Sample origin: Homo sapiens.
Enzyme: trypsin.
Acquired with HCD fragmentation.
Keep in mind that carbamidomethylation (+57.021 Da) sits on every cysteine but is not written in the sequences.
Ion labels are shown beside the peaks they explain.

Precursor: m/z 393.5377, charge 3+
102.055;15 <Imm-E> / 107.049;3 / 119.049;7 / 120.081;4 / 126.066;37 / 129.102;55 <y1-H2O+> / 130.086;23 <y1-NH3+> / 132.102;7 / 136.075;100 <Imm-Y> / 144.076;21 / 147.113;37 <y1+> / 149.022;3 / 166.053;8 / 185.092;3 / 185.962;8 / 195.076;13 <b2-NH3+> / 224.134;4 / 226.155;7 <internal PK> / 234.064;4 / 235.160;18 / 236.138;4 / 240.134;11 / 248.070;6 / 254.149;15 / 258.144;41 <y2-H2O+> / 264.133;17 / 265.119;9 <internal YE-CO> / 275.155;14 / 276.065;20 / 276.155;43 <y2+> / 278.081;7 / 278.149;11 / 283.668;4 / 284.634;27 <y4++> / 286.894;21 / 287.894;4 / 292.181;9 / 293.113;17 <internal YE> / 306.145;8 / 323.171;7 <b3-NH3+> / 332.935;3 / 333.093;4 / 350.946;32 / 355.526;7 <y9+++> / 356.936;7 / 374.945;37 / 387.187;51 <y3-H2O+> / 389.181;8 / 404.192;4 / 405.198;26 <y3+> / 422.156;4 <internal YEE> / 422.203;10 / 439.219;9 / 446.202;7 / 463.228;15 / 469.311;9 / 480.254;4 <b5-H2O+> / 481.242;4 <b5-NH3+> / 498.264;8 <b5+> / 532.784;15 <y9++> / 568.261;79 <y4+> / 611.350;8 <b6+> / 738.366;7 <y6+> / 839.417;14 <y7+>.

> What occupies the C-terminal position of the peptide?
K, that is, lysine.

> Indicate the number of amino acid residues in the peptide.
A total of 10 residues.

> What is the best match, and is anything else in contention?
NPKTGIYEEK [0.99]